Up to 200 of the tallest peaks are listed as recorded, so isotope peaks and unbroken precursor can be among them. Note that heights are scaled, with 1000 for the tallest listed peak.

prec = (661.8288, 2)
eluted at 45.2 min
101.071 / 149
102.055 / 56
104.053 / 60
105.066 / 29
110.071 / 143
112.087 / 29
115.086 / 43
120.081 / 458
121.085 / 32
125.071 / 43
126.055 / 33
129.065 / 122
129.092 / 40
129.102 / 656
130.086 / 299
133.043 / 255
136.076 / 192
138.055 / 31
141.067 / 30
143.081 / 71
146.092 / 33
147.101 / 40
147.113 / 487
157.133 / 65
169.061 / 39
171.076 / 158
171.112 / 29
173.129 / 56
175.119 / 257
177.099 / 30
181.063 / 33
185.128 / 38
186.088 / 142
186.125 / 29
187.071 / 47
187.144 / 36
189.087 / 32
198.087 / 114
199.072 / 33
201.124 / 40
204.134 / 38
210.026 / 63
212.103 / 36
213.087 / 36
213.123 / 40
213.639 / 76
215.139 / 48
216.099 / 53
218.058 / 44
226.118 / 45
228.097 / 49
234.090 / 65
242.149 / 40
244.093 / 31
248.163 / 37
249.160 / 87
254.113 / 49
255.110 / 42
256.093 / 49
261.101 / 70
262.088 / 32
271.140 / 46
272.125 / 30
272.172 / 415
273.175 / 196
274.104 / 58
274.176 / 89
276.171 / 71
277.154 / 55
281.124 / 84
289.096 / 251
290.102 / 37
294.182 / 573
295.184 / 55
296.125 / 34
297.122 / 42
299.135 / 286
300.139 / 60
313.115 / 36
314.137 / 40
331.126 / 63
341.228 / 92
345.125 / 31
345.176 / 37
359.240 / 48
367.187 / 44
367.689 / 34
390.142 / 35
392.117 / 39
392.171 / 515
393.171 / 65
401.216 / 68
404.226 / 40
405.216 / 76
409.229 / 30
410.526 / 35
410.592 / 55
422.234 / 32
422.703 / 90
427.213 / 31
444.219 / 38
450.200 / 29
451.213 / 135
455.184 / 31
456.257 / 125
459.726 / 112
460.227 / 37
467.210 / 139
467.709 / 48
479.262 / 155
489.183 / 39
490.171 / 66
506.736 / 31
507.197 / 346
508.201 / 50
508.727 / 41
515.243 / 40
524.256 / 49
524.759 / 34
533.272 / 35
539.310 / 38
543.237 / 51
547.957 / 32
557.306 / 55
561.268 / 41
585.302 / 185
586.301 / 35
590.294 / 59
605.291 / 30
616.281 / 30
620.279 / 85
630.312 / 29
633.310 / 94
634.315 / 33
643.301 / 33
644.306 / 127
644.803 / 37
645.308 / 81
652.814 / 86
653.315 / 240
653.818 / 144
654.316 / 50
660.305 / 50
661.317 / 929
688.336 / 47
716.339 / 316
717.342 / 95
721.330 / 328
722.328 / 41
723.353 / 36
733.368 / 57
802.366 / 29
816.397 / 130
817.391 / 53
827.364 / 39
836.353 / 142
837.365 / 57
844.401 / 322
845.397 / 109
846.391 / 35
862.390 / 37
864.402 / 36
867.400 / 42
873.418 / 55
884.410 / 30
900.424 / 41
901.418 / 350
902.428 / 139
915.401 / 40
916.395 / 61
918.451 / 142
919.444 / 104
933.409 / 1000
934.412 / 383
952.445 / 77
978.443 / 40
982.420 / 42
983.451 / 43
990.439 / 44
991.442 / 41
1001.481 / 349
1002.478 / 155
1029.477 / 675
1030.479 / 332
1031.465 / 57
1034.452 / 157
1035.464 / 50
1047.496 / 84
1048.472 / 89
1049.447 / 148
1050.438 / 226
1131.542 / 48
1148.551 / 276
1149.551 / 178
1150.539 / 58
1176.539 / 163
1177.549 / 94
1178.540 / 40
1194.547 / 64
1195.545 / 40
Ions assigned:
* 147.11 = y1 +K
* 294.18 = y2 +F
* 422.23 = y3 +Q
* 479.26 = y4 +G
* 867.40 = y7 +EMQ
* 982.42 = y8 +D
* 605.29 = y10^2 +AR
* 185.13 = b2 +LA
* 341.23 = b3 +R
* 456.26 = b4 +D
* 585.30 = b5 +E
* 716.34 = b6 +M
* 844.40 = b7 +Q
* 422.70 = b7^2
* 901.42 = b8 +G
* 451.21 = b8^2
* 1029.48 = b9 +Q
* 515.24 = b9^2
* 1176.54 = b10 +F
* 129.10 = y1-18
* 130.09 = y1-17
* 276.17 = y2-18
* 277.15 = y2-17
* 404.23 = y3-18
* 405.22 = y3-17
* 590.29 = y5-17
* 721.33 = y6-17
* 827.36 = b7-17
* 506.74 = b9-17^2
* 157.13 = a2
* 557.31 = a5
* 873.42 = a8
* 1001.48 = a9
* 1148.55 = a10
* 652.81 = p-18^2
* 653.32 = p-17^2
* 101.07 = Q immonium
* 102.06 = E immonium
* 104.05 = M immonium
* 112.09 = R-17 immonium
* 120.08 = F immonium
* 121.09 = F immonium isotope
* 295.18 = y2 isotope
* 586.30 = b5 isotope
* 653.82 = p-17^2 isotope
* 654.32 = p-17^2 2nd isotope
* 717.34 = b6 isotope
* 722.33 = y6-17 isotope
* 845.40 = b7 isotope
* 902.43 = b8 isotope
* 1002.48 = a9 isotope
* 1030.48 = b9 isotope
* 1149.55 = a10 isotope
* 1177.55 = b10 isotope
Peptide call: LARDEMQGQFK
Conf.: almost certain, 99%
Modified residues: none | Share of listed intensity explained: 41% | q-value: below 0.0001 | Protein match: Myosin motor domain-containing protein (DPMN_026642, A0A9D4RDQ0) | Position in protein: 1559-1569 | Observed mass: 1321.643 Da

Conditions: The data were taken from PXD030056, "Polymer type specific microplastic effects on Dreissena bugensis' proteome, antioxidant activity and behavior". The sample derives from Dreissena rostriformis bugensis. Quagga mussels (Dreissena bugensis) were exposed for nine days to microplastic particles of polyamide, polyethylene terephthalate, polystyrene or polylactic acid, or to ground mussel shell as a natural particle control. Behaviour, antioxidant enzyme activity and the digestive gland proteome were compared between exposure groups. The sample: material: digestive gland. The digest was prepared with trypsin. Note that the instrument was Q Exactive HF-X.